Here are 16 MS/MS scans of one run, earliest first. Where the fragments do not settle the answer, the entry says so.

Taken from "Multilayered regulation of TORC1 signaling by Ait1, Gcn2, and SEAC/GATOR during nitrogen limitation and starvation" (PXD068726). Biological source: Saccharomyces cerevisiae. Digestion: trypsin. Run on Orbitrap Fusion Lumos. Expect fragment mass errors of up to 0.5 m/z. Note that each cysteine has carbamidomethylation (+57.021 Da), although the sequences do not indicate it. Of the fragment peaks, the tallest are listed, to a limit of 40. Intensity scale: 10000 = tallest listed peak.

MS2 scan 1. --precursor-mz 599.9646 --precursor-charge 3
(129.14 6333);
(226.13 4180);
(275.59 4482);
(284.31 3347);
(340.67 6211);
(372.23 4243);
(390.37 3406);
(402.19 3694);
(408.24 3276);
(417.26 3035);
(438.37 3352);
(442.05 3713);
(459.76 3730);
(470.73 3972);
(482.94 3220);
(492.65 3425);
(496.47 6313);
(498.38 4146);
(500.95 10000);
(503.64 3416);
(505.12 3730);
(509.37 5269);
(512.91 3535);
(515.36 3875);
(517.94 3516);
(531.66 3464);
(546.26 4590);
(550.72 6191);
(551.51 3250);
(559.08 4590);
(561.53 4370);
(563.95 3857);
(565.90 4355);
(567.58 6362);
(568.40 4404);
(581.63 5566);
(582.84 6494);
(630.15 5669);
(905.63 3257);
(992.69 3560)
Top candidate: KQTAS(ph)PLSSSTEEPKK, probability 70%; else KQT(ph)ASPLSSSTEEPKK, probability 25%
From protein: Cruciform DNA-recognizing protein 1 (CRP1, P38845) | Protein's organism: Saccharomyces cerevisiae | Measured neutral mass: 1796.872 Da
Ion assignments, taking the likeliest candidate: {"372.23": "y3", "630.15": "y5", "496.47": "y9 2+", "129.14": "b2 2+ or y1-H2O", "567.58": "precursor-H3PO4 3+"}

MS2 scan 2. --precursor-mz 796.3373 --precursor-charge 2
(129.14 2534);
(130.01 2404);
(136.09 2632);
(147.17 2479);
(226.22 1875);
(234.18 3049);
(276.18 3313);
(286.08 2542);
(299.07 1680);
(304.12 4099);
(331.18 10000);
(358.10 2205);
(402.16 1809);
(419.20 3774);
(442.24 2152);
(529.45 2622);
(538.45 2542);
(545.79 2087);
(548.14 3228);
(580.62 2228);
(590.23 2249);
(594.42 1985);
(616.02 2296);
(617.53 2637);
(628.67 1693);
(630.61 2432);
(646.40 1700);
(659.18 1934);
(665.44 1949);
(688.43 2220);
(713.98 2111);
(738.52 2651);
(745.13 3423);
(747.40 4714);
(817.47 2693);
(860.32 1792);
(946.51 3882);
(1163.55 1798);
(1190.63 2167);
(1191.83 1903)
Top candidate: S(ph)SFDEEETKQPSK, probability 50%; else SS(ph)FDEEETKQPSK, probability 50%
From protein: BEM1-interacting protein 1 (BOI1, P38041) | Protein's organism: Saccharomyces cerevisiae | Measured neutral mass: 1590.660 Da
Ion assignments, taking the likeliest candidate: {"147.17": "y1", "234.18": "y2", "331.18": "y3", "688.43": "y6", "817.47": "y7", "946.51": "y8", "538.45": "y9 2+", "1190.63": "y10", "402.16": "b3", "129.14": "y1-H2O", "442.24": "y4-NH3", "529.45": "y9-H2O 2+", "304.12": "b3-H3PO4", "419.20": "b4-H3PO4", "548.14": "b5-H3PO4", "1163.55": "b10-H3PO4", "747.40": "precursor-H3PO4 2+", "1191.83": "y10 isotope"}

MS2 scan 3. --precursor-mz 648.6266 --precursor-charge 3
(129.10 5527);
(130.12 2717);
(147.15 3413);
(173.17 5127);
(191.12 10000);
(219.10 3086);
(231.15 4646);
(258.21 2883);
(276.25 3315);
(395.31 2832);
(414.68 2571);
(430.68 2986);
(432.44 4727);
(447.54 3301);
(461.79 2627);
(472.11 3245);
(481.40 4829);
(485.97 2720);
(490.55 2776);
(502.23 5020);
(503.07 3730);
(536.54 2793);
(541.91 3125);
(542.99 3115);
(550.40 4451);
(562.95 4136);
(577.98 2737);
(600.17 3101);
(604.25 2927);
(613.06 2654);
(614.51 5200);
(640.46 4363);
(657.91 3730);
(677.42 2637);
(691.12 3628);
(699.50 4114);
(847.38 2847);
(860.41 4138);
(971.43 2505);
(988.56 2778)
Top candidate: EATETSS(ph)AVQTKEPEEK, probability 60%; else EATETS(ph)SAVQTKEPEEK, probability 20%; else EAT(ph)ETSSAVQTKEPEEK, probability 10%
From protein: Eisosome protein 1 (EIS1, Q05050) | Protein's organism: Saccharomyces cerevisiae | Measured neutral mass: 1942.858 Da
Ion assignments, taking the likeliest candidate: {"147.15": "y1", "276.25": "y2", "502.23": "y4", "860.41": "y7", "430.68": "y7 2+", "988.56": "y8", "129.10": "y1-H2O", "258.21": "y2-H2O", "971.43": "y8-NH3", "485.97": "y8-H2O 2+", "614.51": "y11-H3PO4 2+", "173.17": "a2"}

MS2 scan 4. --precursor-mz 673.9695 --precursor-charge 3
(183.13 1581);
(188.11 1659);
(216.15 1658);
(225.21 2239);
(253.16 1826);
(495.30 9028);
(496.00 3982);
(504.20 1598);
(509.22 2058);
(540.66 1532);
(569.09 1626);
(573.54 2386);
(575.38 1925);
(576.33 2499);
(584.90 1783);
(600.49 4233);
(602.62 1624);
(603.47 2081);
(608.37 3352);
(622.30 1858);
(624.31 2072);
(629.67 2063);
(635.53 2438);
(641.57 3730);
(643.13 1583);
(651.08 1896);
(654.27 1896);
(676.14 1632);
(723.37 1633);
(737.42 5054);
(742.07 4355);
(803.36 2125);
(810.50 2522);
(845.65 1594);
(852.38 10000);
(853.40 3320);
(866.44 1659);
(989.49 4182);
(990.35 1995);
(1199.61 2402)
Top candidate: NTSHS(ph)ITPIHDESTSASR, probability 45%; else NTSHSIT(ph)PIHDESTSASR, probability 40%; else NTS(ph)HSITPIHDESTSASR, probability 10%
From protein: Protein SIP5 (SIP5, P40210) | Protein's organism: Saccharomyces cerevisiae | Measured neutral mass: 2018.887 Da
Ion assignments, taking the likeliest candidate: {"608.37": "y6", "737.42": "y7", "852.38": "y8", "989.49": "y9", "495.30": "y9 2+", "1199.61": "y11", "600.49": "y11 2+", "651.08": "y12 2+", "573.54": "y15 3+", "602.62": "y16 3+", "216.15": "b2", "584.90": "b10 2+", "504.20": "y5-NH3", "810.50": "y15-H3PO4 2+", "509.22": "b5-H3PO4", "622.30": "b6-H3PO4", "723.37": "b7-H3PO4", "803.36": "b7-H2O", "188.11": "a2", "641.57": "precursor-H3PO4 3+", "853.40": "y8 isotope", "990.35": "y9 isotope"}

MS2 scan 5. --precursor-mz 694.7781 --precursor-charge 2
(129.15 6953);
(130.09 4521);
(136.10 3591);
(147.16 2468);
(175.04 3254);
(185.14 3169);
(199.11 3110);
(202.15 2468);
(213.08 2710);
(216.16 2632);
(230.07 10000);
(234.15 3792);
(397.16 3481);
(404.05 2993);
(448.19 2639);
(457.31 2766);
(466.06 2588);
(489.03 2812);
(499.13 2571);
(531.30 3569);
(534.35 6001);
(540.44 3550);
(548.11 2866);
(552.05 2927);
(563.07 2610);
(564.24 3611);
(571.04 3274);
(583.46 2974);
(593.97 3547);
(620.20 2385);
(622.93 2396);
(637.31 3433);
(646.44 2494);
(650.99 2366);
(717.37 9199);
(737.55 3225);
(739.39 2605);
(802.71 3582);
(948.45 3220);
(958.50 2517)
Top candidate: DNLS(ph)ESEHYSK, probability 65%; else DNLSES(ph)EHYSK, probability 30%
From protein: Membrane-anchored lipid-binding protein LAM1 (LAM1, P38851) | Protein's organism: Saccharomyces cerevisiae | Measured neutral mass: 1387.542 Da
Ion assignments, taking the likeliest candidate: {"147.16": "y1", "234.15": "y2", "397.16": "y3", "534.35": "y4", "637.31": "y10 2+", "230.07": "b2", "129.15": "y1-H2O", "216.16": "y2-H2O", "948.45": "y8-H3PO4", "531.30": "y9-H3PO4 2+", "213.08": "b2-NH3", "202.15": "a2", "136.10": "imm(Y)"}

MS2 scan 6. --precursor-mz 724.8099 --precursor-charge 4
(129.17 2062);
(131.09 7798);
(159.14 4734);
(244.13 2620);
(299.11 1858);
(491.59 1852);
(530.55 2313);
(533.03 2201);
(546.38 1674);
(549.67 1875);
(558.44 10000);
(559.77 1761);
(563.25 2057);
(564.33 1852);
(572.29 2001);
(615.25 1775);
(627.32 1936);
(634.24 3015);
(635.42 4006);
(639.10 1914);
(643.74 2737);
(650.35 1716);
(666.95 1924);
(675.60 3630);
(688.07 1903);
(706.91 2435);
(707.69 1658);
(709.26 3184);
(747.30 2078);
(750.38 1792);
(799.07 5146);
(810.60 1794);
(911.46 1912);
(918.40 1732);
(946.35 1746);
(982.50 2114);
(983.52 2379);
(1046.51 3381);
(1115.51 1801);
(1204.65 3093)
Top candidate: SAGDDNLS(ph)GHS(ph)VPSSGSAQATTHQTAPR, probability 75%
Measured neutral mass: 2895.210 Da
Ion assignments: {"572.29": "y5", "709.26": "y6", "911.46": "y8", "982.50": "y9", "706.91": "y14 2+", "750.38": "y15 2+", "799.07": "y16 2+", "533.03": "y16 3+", "159.14": "b2", "650.35": "b13-H3PO4 2+", "131.09": "a2"}

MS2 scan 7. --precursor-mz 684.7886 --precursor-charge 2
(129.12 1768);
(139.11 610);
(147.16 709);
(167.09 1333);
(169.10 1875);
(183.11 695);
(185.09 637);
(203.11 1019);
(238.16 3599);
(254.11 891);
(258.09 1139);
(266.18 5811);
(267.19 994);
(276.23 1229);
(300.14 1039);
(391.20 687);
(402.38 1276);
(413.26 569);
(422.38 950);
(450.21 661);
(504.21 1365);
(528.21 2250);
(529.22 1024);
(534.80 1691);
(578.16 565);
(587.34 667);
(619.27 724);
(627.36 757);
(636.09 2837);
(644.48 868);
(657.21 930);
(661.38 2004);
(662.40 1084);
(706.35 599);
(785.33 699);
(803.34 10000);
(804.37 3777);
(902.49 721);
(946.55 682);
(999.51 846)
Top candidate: DSS(ph)PVPSDLDEK, probability 98%
Bonds covered: 11 of 11 | From protein: Altered inheritance of mitochondria protein 3 (AIM3, P38266) | Protein's organism: Saccharomyces cerevisiae | Measured neutral mass: 1367.563 Da
Ion assignments: {"147.16": "y1", "276.23": "y2", "391.20": "y3", "504.21": "y4", "619.27": "y5", "706.35": "y6", "803.34": "y7", "402.38": "y7 2+", "902.49": "y8", "999.51": "y9", "627.36": "y11 2+", "203.11": "b2", "129.12": "y1-H2O", "258.09": "y2-H2O", "785.33": "y7-H2O", "534.80": "y10-H3PO4 2+", "578.16": "y11-H3PO4 2+", "185.09": "b2-H2O", "636.09": "precursor-H3PO4 2+", "804.37": "y7 isotope"}

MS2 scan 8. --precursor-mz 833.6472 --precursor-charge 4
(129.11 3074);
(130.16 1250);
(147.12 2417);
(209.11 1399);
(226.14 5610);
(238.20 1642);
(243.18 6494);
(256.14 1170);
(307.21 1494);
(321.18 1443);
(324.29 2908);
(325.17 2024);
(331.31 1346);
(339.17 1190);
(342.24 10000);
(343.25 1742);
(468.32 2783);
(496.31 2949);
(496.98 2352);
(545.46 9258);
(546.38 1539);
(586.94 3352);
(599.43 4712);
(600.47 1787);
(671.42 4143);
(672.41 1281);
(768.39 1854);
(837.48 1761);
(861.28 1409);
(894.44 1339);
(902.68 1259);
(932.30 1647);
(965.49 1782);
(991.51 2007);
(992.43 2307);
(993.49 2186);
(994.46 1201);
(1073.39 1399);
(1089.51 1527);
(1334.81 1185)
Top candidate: NKVPQISTNQSHPS(ph)AVSTANTPGPS(ph)PNEALK, probability 30%; else NKVPQISTNQSHPSAVS(ph)TANTPGPS(ph)PNEALK, probability 25%; else NKVPQISTNQSHPSAVST(ph)ANTPGPS(ph)PNEALK, probability 10%; else NKVPQISTNQSHPSAVSTANT(ph)PGPS(ph)PNEALK, probability 10%
Measured neutral mass: 3330.560 Da
Ion assignments, taking the likeliest candidate: {"147.12": "y1", "331.31": "y3", "671.42": "y6", "468.32": "y8 2+", "992.43": "y9", "496.98": "y9 2+", "1089.51": "y10", "545.46": "y10 2+", "243.18": "b2", "342.24": "b3", "599.43": "b11 2+", "1334.81": "b12", "129.11": "y1-H2O", "837.48": "y8-H3PO4", "894.44": "y9-H3PO4", "991.51": "y10-H3PO4", "496.31": "y10-H3PO4 2+", "226.14": "b2-NH3", "324.29": "b3-H2O", "586.94": "b17-H3PO4 3+", "1073.39": "y30 3+ or b21-H3PO4 2+", "672.41": "y6 isotope"}

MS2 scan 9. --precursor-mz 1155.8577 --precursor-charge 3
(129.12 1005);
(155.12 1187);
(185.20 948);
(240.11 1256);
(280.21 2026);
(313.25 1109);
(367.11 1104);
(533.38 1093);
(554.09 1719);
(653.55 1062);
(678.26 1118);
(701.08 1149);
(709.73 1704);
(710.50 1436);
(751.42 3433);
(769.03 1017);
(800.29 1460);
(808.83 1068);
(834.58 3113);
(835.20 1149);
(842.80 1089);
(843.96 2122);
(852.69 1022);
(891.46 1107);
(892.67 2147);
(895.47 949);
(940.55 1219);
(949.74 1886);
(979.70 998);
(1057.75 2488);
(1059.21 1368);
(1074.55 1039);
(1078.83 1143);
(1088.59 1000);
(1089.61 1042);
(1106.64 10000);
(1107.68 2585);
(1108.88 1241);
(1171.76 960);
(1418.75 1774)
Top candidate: SLPS(ph)SSTTNTNSNVPDPST(ph)PSKPNLEVNHQR, probability 20%; else SLPSSS(ph)TTNTNSNVPDPST(ph)PSKPNLEVNHQR, probability 15%; else SLPSS(ph)STTNTNSNVPDPST(ph)PSKPNLEVNHQR, probability 15%; else S(ph)LPSSSTTNTNSNVPDPST(ph)PSKPNLEVNHQR, probability 10%
Measured neutral mass: 3464.551 Da
Ion assignments, taking the likeliest candidate: {"653.55": "y5", "895.47": "y7", "1106.64": "y9", "1418.75": "y12", "800.29": "y13 2+", "892.67": "y15 2+", "1088.59": "y9-H2O", "751.42": "y13-H3PO4 2+", "280.21": "b3-H2O", "367.11": "b4-H3PO4", "1171.76": "b22-H2O 2+", "554.09": "y4 or y9 2+", "949.74": "y17-H3PO4 2+ or y16 2+", "1089.61": "y9-NH3 or y29 3+", "1107.68": "y9 isotope"}

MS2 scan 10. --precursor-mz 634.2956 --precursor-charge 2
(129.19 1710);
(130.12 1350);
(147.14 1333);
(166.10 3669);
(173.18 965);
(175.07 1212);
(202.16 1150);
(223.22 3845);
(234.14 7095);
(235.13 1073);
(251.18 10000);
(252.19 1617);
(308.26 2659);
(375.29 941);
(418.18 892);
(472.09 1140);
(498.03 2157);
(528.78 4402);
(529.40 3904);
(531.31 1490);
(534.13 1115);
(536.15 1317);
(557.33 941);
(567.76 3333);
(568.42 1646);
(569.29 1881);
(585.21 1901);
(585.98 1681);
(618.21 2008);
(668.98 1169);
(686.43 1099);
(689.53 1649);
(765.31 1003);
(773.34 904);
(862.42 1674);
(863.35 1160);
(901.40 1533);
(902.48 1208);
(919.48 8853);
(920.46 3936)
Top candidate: LHGPFSLSDS(ph)K, probability 85%; else LHGPFSLS(ph)DSK, probability 10%
Bonds covered: 3 of 10 | From protein: DNA polymerase alpha subunit B (POL12, P38121) | Protein's organism: Saccharomyces cerevisiae | Measured neutral mass: 1266.577 Da
Ion assignments, taking the likeliest candidate: {"147.14": "y1", "251.18": "b2", "308.26": "b3", "129.19": "y1-H2O", "418.18": "y4-H3PO4", "531.31": "y5-H3PO4", "618.21": "y6-H3PO4", "765.31": "y7-H3PO4", "862.42": "y8-H3PO4", "919.48": "y9-H3PO4", "528.78": "y10-H3PO4 2+", "223.22": "a2", "920.46": "y9-H3PO4 isotope"}

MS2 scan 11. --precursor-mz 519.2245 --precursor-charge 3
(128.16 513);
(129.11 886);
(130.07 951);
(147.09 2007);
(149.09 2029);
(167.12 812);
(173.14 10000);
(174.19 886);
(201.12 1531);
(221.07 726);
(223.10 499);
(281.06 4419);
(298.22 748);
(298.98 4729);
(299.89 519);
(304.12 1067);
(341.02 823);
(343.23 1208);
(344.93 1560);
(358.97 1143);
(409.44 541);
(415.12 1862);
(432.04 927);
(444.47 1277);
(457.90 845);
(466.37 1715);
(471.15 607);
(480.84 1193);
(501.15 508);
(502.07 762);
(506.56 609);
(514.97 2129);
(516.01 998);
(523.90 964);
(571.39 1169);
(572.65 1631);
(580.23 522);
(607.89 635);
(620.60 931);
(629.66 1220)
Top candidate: SLLDS(ph)PHDTS(ph)PVK, probability 80%; else SLLDS(ph)PHDT(ph)SPVK, probability 15%
From protein: Metallothionein expression activator (ACE2, P21192) | Protein's organism: Saccharomyces cerevisiae | Measured neutral mass: 1554.652 Da
Ion assignments, taking the likeliest candidate: {"147.09": "y1", "343.23": "y3", "480.84": "y8 2+", "201.12": "b2", "298.98": "b5 2+", "523.90": "b9 2+", "129.11": "y1-H2O", "130.07": "y1-NH3", "298.22": "b6-H3PO4 2+", "173.14": "a2", "432.04": "y7 2+ or y8-H3PO4 2+"}

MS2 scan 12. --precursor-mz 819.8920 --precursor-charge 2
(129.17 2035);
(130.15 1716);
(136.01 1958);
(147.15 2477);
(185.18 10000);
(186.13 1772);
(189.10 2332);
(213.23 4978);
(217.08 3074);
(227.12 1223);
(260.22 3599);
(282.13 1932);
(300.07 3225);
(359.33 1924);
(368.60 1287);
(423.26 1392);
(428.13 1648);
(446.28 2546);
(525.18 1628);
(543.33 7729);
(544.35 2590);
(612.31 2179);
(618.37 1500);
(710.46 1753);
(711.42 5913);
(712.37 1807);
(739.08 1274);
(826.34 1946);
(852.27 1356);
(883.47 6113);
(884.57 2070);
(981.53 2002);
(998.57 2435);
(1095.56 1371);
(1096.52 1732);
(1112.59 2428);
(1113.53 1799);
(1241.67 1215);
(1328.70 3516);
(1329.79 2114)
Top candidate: VLSENDGDVS(ph)PSVLK, probability 99%
Bonds covered: 9 of 14 | From protein: Inactive deaminase YJL070C (YJL070C, P40361) | Protein's organism: Saccharomyces cerevisiae | Measured neutral mass: 1637.769 Da
Ion assignments: {"147.15": "y1", "260.22": "y2", "359.33": "y3", "446.28": "y4", "710.46": "y6", "981.53": "y9", "1096.52": "y10", "213.23": "b2", "300.07": "b3", "129.17": "y1-H2O", "612.31": "y6-H3PO4", "711.42": "y7-H3PO4", "883.47": "y9-H3PO4", "1112.59": "y11-H3PO4", "1241.67": "y12-H3PO4", "1328.70": "y13-H3PO4", "282.13": "b3-H2O", "1095.56": "b11-H3PO4", "185.18": "a2", "543.33": "y5 or b5", "998.57": "y10-H3PO4 or b10-H3PO4", "712.37": "y7-H3PO4 isotope", "884.57": "y9-H3PO4 isotope", "1113.53": "y11-H3PO4 isotope", "1329.79": "y13-H3PO4 isotope"}

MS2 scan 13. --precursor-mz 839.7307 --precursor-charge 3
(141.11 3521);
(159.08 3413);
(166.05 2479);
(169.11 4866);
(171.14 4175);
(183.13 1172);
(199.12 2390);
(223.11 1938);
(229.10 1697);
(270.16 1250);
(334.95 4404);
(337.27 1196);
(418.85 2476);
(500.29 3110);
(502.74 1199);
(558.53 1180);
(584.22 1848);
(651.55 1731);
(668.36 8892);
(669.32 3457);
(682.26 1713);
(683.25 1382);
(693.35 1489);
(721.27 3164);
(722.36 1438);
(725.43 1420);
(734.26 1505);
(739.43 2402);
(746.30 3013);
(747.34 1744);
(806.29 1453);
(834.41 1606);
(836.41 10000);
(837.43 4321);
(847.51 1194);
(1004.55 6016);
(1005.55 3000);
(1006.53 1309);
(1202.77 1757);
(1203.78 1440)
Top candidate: AVVEGFDETSAEPT(ph)PAPAPAPVER, probability 35%; else AVVEGFDETS(ph)AEPTPAPAPAPVER, probability 35%; else AVVEGFDET(ph)SAEPTPAPAPAPVER, probability 20%
From protein: ATP-dependent helicase FUN30 (FUN30, P31380) | Protein's organism: Saccharomyces cerevisiae | Measured neutral mass: 2516.170 Da
Ion assignments, taking the likeliest candidate: {"500.29": "y4", "668.36": "y6", "334.95": "y6 2+", "739.43": "y7", "836.41": "y8", "418.85": "y8 2+", "1004.55": "y10", "502.74": "y10 2+", "171.14": "b2", "270.16": "b3", "847.51": "b8", "806.29": "b15 2+", "693.35": "y14-H3PO4 2+", "669.32": "y6 isotope", "837.43": "y8 isotope", "1005.55": "y10 isotope"}

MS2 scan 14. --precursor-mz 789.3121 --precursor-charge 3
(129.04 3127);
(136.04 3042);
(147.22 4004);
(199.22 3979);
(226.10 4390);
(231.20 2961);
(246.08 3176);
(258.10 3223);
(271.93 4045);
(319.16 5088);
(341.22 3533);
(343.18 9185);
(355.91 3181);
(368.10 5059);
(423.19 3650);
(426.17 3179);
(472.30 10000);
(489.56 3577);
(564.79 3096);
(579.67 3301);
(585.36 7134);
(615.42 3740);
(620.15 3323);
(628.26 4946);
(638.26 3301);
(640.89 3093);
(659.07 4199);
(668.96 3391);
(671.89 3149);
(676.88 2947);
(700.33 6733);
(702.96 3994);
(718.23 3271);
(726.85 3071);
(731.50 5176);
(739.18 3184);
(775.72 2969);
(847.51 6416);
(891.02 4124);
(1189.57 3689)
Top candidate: TGCIS(ph)EEDTSDDEFDIEAPR, probability 40%; else TGCISEEDTS(ph)DDEFDIEAPR, probability 30%; else TGCISEEDT(ph)SDDEFDIEAPR, probability 20%
From protein: Endosomal/prevacuolar sodium/hydrogen exchanger (NHX1, Q04121) | Protein's organism: Saccharomyces cerevisiae | Measured neutral mass: 2364.914 Da
Ion assignments, taking the likeliest candidate: {"343.18": "y3", "472.30": "y4", "585.36": "y5", "700.33": "y6", "847.51": "y7", "319.16": "b3", "638.26": "b11 2+"}

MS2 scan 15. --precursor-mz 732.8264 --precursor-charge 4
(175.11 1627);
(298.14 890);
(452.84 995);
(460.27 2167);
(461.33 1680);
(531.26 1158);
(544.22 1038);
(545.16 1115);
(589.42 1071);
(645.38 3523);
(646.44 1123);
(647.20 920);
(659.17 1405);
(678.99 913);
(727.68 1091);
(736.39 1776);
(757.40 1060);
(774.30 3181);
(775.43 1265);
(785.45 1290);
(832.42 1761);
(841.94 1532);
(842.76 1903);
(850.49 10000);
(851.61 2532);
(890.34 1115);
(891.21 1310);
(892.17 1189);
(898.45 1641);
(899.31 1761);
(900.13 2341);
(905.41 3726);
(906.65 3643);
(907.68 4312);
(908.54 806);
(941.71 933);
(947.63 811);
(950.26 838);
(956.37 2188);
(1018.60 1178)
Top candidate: EREEDDRLS(ph)EDDLDLLMENAGVER, probability 99%
Bonds covered: 11 of 23 | From protein: Transcription elongation factor SPT6 (SPT6, P23615) | Protein's organism: Saccharomyces cerevisiae | Measured neutral mass: 2927.276 Da
Ion assignments: {"175.11": "y1", "460.27": "y4", "531.26": "y5", "645.38": "y6", "905.41": "y8", "1018.60": "y9", "544.22": "b4", "659.17": "b5", "785.45": "b12 2+", "841.94": "b13 2+", "899.31": "b14 2+", "956.37": "b15 2+", "678.99": "b11-H3PO4 2+", "736.39": "b12-H3PO4 2+", "850.49": "b14-H3PO4 2+", "890.34": "b14-H2O 2+", "774.30": "b6 or y7", "646.44": "y6 isotope"}

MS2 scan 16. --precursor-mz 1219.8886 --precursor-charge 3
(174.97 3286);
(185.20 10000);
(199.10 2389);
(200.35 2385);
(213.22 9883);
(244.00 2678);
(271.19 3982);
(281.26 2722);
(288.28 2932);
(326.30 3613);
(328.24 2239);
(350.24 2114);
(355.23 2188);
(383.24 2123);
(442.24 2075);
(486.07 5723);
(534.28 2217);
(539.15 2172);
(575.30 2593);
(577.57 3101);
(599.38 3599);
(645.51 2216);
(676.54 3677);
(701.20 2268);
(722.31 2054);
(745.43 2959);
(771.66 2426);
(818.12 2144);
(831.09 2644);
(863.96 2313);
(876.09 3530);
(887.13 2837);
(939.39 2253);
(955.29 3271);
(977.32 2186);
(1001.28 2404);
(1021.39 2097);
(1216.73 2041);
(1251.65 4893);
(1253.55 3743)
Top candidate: IVITPS(ph)VSDAQSQALAITDDDGEDDDDDTSSILR, probability 15%; else IVIT(ph)PSVSDAQSQALAITDDDGEDDDDDTSSILR, probability 15%; else IVITPSVS(ph)DAQSQALAITDDDGEDDDDDTSSILR, probability 10%; else IVITPSVSDAQS(ph)QALAITDDDGEDDDDDTSSILR, probability 10%
Measured neutral mass: 3656.644 Da
Ion assignments, taking the likeliest candidate: {"174.97": "y1", "288.28": "y2", "575.30": "y5", "676.54": "y6", "1021.39": "y9", "1251.65": "y11", "213.22": "b2", "326.30": "b3", "271.19": "y2-NH3", "383.24": "y3-H2O", "185.20": "a2"}